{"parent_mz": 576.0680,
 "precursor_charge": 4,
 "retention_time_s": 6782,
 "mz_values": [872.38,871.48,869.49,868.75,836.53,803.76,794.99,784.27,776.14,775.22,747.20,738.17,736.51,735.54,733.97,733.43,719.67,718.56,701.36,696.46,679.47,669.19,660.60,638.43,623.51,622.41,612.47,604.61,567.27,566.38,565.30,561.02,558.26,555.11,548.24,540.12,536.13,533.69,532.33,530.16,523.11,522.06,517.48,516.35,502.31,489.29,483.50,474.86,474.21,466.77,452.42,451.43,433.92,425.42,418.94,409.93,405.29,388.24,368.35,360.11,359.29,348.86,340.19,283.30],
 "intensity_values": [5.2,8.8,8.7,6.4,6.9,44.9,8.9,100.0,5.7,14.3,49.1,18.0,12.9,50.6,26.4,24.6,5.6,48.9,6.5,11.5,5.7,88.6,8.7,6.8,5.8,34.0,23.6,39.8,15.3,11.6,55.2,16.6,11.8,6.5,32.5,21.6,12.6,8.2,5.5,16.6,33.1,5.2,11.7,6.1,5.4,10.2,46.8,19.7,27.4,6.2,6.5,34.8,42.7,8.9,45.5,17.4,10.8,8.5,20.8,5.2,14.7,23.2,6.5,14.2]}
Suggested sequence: (tmtpro)-SETITEEELVGLMNK(tmtpro)
Chance of being right: 0.99
Alternative assignments: none
Elemental formula: C87[13C]14H171N19[15N]4O34S
Matched intensity: 65%
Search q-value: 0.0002
Marked peaks:
283.30  y2++
348.86  y3++
405.29  y4++
433.92  y5++
451.43  y1
452.42  y1 M+1
483.50  y6++ or b6++
540.12  y7++
548.24  b7++
565.30  y2
566.38  y2 M+1
604.61  y8++
612.47  b8++
622.41  b3
623.51  b3 M+1
669.19  y9++ or b9++
679.47  y3-NH3
696.46  y3
718.56  b10++
733.43  y10++
735.54  b4
736.51  b4 M+1
738.17  b11-H2O++
747.20  b11++
784.27  y11++
803.76  b12++
836.53  b5

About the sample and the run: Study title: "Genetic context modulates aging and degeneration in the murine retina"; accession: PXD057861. Biological source: Mus musculus. Digested with trypsin. Spectra were acquired by CID fragmentation; the instrument was Orbitrap Eclipse. Low-resolution MS/MS; allow 0.5 m/z on fragment masses.